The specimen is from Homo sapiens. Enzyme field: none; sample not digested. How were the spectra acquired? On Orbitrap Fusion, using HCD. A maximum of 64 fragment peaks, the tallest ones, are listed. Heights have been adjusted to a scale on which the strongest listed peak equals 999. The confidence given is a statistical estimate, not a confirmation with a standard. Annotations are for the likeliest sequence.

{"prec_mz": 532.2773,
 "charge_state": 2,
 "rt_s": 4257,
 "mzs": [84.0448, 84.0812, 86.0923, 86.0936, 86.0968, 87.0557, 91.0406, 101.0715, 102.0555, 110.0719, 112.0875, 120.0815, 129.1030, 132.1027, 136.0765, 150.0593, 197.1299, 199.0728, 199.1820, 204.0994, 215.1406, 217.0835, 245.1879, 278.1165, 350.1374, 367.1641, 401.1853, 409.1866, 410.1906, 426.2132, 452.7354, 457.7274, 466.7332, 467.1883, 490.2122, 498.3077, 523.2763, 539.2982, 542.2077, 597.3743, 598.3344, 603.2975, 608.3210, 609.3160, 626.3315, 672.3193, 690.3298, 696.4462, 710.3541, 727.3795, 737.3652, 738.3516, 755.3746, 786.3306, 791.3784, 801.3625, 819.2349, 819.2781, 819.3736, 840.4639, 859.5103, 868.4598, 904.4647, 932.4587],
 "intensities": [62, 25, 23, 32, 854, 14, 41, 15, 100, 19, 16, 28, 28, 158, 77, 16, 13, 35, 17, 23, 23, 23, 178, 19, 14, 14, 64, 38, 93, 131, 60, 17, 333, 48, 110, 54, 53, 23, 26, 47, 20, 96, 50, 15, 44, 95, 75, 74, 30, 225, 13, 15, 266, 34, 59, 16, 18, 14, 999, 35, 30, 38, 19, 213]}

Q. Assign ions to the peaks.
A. y1+ = 132.1027, y2+ = 245.1879, b4+ = 490.2122, b5+ = 603.2975, b6+ = 690.3298, b7+ = 819.3736, b7++ = 410.1906, b8+ = 932.4587, b8++ = 466.7332, b4-CH4SO+ = 426.2132, b5-CH4SO+ = 539.2982, b6-CH4SO+ = 626.3315, b6-H2O+ = 672.3193, b7-CH4SO+ = 755.3746, b7-H2O+ = 801.3625, b7-H2O++ = 401.1853, b8-CH4SO+ = 868.4598, b8-H2O++ = 457.7274, a7+ = 791.3784, a8+ = 904.4647, precursor-H2O++ = 523.2763, int SE-H2O = 199.0728, int SE = 217.0835, imm. E-H2O = 84.0448, imm. L/I = 86.0968, imm. E = 102.0555, imm. R-NH3 = 112.0875

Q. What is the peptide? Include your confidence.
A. RM(+15.99)ADLSELL
Probability correct: 99%
Other possibilities: none in contention

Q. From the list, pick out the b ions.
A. b4, b5, b6, b7 and b8.